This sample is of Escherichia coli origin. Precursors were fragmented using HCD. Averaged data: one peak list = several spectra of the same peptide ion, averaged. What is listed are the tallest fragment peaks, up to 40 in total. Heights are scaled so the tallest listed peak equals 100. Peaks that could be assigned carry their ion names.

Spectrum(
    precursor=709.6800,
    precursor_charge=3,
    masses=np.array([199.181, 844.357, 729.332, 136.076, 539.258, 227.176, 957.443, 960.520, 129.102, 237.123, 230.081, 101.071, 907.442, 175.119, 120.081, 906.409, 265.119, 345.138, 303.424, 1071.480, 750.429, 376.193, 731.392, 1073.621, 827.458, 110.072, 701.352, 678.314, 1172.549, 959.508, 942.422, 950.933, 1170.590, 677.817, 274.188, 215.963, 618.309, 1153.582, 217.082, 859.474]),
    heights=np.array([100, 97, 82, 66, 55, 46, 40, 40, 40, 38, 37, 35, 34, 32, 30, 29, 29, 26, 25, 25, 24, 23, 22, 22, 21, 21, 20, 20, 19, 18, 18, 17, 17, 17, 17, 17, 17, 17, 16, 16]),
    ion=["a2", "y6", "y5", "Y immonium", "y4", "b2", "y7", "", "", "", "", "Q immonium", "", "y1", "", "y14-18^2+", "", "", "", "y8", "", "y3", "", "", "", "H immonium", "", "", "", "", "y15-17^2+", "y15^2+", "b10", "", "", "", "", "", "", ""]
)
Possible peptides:
* LLATHYQQTNLDW(kyn)YNSR: very high
Modifications: oxidation to kynurenine on W13
Elemental formula: C94H139N27O30
Calculated monoisotopic mass: 2126.0181 Da
Share of listed intensity explained: 55%
Bond coverage: 8 of 16
From protein: LPS-assembly protein LptD (lptD, P31554)
Protein positions: 453-469
Protein's organism: Escherichia coli
Residues whose order the peaks leave open: A3-T9, N15-S16